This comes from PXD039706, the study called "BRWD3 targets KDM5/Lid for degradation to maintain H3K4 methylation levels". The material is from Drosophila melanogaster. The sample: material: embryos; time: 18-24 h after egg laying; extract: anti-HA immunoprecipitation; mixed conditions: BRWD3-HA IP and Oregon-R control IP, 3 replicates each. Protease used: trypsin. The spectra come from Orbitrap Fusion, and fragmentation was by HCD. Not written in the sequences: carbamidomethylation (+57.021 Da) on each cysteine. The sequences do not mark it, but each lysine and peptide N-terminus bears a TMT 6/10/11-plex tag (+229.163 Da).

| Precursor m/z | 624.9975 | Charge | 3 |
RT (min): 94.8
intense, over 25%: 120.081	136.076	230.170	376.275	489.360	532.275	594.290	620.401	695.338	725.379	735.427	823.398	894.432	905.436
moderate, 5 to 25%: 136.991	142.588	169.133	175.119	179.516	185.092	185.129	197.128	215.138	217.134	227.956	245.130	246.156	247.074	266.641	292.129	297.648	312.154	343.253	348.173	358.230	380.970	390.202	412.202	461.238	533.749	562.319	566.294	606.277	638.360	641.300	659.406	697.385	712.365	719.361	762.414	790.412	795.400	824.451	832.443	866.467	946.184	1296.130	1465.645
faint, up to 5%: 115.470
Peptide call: CAAYQALMDMIK
Estimated probability: 0.99
PTMs: only the fixed ones
Monoisotopic mass: 1871.9713 Da
Mass error: -0.4 ppm
Intensity explained: 58%
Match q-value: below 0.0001
Order not shown by the fragments: none
Explained peaks:
376.275,y1
489.360,y2
620.401,y3
735.427,y4
866.467,y5
390.202,b1
461.238,b2
532.275,b3
695.338,b4
823.398,b5
894.432,b6
795.400,a5
185.129,internal-AL
245.130,internal-LM
247.074,internal-MD
292.129,internal-YQ
136.076,Y immonium
230.170,tag ion